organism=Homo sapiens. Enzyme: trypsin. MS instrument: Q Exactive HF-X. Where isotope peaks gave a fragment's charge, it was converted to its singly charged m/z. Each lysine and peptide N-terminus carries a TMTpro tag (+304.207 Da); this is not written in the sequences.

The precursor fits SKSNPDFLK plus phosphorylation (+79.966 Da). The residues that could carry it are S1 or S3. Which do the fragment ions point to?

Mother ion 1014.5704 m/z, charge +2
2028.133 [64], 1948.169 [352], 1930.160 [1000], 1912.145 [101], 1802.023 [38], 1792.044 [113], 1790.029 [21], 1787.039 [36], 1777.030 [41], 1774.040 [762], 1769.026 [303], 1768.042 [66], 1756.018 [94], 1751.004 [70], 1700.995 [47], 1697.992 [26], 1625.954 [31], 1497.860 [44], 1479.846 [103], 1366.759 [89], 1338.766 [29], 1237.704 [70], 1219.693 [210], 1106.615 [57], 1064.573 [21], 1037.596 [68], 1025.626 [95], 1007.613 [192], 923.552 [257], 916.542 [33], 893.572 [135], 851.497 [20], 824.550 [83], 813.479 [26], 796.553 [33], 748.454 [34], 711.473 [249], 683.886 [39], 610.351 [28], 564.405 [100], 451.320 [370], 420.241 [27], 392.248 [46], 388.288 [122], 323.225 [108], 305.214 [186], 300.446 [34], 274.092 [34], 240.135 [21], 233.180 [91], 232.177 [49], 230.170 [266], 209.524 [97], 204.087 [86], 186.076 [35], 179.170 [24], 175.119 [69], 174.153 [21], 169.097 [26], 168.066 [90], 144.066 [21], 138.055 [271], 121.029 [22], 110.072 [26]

b1 at 392.248 and b2 at 824.550: consistent with S3, not with S1. S3 carries the modification: SKS[+79.9663]NPDFLK.

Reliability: near certain
Annotated peaks: y1 = 451.320; y2 = 564.405; y3 = 711.473; y5 = 923.552; y6 = 1037.596; b1 = 392.248; b2 = 824.550; y7-98 = 1106.615; b3-98 = 893.572; b4-98 = 1007.613; b6-98 = 1219.693; b6-98^2 = 610.351; b7-98 = 1366.759; b7-98^2 = 683.886; b8-98 = 1479.846; a2 = 796.553; precursor = 2028.133; intact tag = 305.214